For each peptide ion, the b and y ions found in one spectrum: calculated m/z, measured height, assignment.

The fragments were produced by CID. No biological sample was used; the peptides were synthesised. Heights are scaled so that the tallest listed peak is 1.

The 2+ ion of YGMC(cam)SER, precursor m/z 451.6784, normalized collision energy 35
175.1190/0.07 y1
221.0921/0.35 b2
276.1158/0.01 y4^2
304.1616/0.09 y2
341.6360/0.57 y5^2
352.1326/0.15 b3
370.1467/0.04 y6^2
391.1936/0.38 y3
512.1632/0.10 b4
551.2242/1.00 y4
599.1953/0.01 b5
682.2647/0.71 y5
728.2379/0.03 b6
739.2862/0.77 y6

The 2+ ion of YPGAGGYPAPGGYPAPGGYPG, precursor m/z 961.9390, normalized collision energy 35
336.1554/0.02 y3
446.2034/0.01 b5
503.2249/0.03 b6
547.2511/0.70 y6
618.2882/0.07 y7
666.2882/0.26 b7
715.3409/0.68 y8
763.3409/0.03 b8
834.3781/0.68 b9
878.4043/0.08 y9
931.4308/0.18 b10
935.4258/0.09 y10
988.4523/0.05 b11
992.4472/0.01 y11
1045.4738/0.10 b12
1089.5000/0.59 y12
1160.5371/0.01 y13
1208.5371/0.79 b13
1257.5898/0.26 y14
1305.5898/0.10 b14
1376.6270/1.00 b15
1530.7012/0.01 b17
1587.7227/0.07 b18
1750.7860/0.45 b19

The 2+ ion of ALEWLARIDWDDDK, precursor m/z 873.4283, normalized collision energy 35
262.1397/0.13 y2
314.1711/0.04 b3
377.1667/0.19 y3
453.6956/0.02 y7^2
492.1936/0.15 y4
500.2504/0.04 b4
531.7462/0.08 y8^2
567.2647/0.02 y9^2
613.3344/0.08 b5
623.8068/0.04 y10^2
627.8351/0.04 b10^2
678.2729/0.63 y5
684.3715/0.08 b6
685.3486/0.08 b11^2
716.8464/0.10 y11^2
742.8621/0.15 b12^2
781.3677/0.17 y12^2
793.2999/0.29 y6
800.3755/0.13 b13^2
837.9097/0.15 y13^2
840.4727/0.65 b7
906.3840/0.10 y7
953.5567/0.23 b8
1062.4851/0.08 y8
1068.5836/1.00 b9
1133.5222/0.13 y9
1246.6062/0.12 y10
1254.6630/0.15 b10
1369.6899/0.33 b11
1432.6855/0.04 y11
1484.7168/0.50 b12
1599.7438/0.21 b13

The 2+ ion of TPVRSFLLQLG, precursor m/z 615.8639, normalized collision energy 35
189.1234/0.03 y2
317.1819/0.06 y3
430.2660/0.05 y4
454.2773/0.05 b4
457.7766/0.09 b8^2
521.8058/0.81 b9^2
541.3093/0.02 b5
543.3501/0.03 y5
565.3400/0.07 y10^2
578.3478/1.00 b10^2
688.3777/0.06 b6
690.4185/0.01 y6
777.4505/0.01 y7
801.4617/0.22 b7
914.5458/0.34 b8
933.5516/0.02 y8
1042.6044/0.33 b9

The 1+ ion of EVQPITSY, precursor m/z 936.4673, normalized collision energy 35
357.1768/0.04 b3
370.1609/0.05 y3
567.3137/0.07 b5
580.2977/1.00 y5
668.3614/0.09 b6
755.3934/0.21 b7
807.4247/0.01 y7

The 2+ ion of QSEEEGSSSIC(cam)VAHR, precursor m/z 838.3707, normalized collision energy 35
312.1779/0.07 y2
383.2150/0.20 y3
465.2347/0.13 y8^2
482.2834/0.13 y4
601.7828/0.07 y11^2
642.3140/0.47 y5
666.3041/0.07 y12^2
730.8254/0.27 y13^2
755.3981/0.20 y6
774.3414/1.00 y14^2
842.4301/0.07 y7
929.4622/0.27 y8
1016.4942/0.20 y9
1073.5156/0.40 y10
1202.5582/0.20 y11
1331.6008/0.07 y12
1501.6223/0.07 b14

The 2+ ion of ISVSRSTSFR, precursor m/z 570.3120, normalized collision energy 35
175.1190/0.32 y1
201.1234/0.15 b2
272.1661/0.01 b5^2
300.1918/0.01 b3
322.1874/0.15 y2
377.2037/0.09 y6^2
387.2238/0.05 b4
409.2194/0.16 y3
420.7198/0.15 y7^2
470.2540/0.25 y8^2
483.2562/0.04 b9^2
510.2671/0.28 y4
513.7700/0.31 y9^2
543.3250/0.42 b5
597.2991/0.99 y5
630.3569/0.09 b6
731.4046/0.16 b7
753.4002/0.10 y6
818.4366/0.30 b8
840.4323/0.04 y7
939.5007/0.03 y8
965.5051/1.00 b9

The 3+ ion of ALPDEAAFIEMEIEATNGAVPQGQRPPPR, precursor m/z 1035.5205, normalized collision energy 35
516.7885/0.50 y9^2
566.3227/0.08 y10^2
737.8973/0.08 y14^2
815.3934/0.17 b8
837.9371/0.17 y16^2
894.4792/0.17 y17^2
928.4775/0.17 b9
935.5170/0.17 y8
959.0005/0.25 y18^2
1024.5208/0.08 y19^2
1089.0420/0.50 y20^2
1145.5841/0.42 y21^2
1219.1183/0.75 y22^2
1254.6368/0.33 y23^2
1290.1554/0.17 y24^2
1354.6766/0.17 y25^2
1460.7166/1.00 y27^2

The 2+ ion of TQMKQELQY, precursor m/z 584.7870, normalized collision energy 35
182.0812/0.03 y1
230.1135/0.15 b2
310.1397/0.10 y2
361.1540/0.05 b3
423.2238/0.03 y3
430.2207/0.10 b7^2
489.2490/0.03 b4
494.2500/1.00 b8^2
534.2631/0.02 y8^2
552.2664/0.02 y4
617.3076/0.04 b5
680.3250/0.02 y5
746.3502/0.08 b6
808.4199/0.07 y6
859.4342/0.35 b7
939.4604/0.26 y7
987.4928/0.09 b8

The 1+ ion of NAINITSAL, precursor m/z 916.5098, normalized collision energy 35
299.1714/0.03 b3
391.2187/0.02 y4
413.2143/0.07 b4
504.3028/0.03 y5
526.2984/0.24 b5
618.3457/0.09 y6
627.3461/0.16 b6
714.3781/0.19 b7
731.4298/0.05 y7
785.4152/1.00 b8

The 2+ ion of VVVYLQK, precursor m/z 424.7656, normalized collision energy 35
147.1128/0.01 y1
199.1441/0.28 b2
298.2125/0.04 b3
325.6972/0.02 y5^2
375.2314/0.01 y6^2
388.2554/0.02 y3
551.3188/0.11 y4
574.3599/0.01 b5
650.3872/1.00 y5
702.4185/0.02 b6
749.4556/0.04 y6

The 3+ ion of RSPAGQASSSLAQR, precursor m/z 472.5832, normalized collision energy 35
175.1190/0.08 y1
299.1588/0.15 b6^2
303.1775/0.15 y2
331.1850/0.08 y6^2
334.6774/0.62 b7^2
374.2146/0.92 y3
378.1934/0.92 b8^2
410.2196/0.15 y8^2
421.7094/0.62 b9^2
465.2254/0.38 b10^2
487.2987/0.46 y4
521.7675/1.00 b11^2
557.2860/0.38 b12^2
574.3307/0.77 y5
597.3104/0.23 b6
621.3153/0.31 b13^2
661.3628/0.62 y6
668.3475/0.15 b7
748.3948/0.23 y7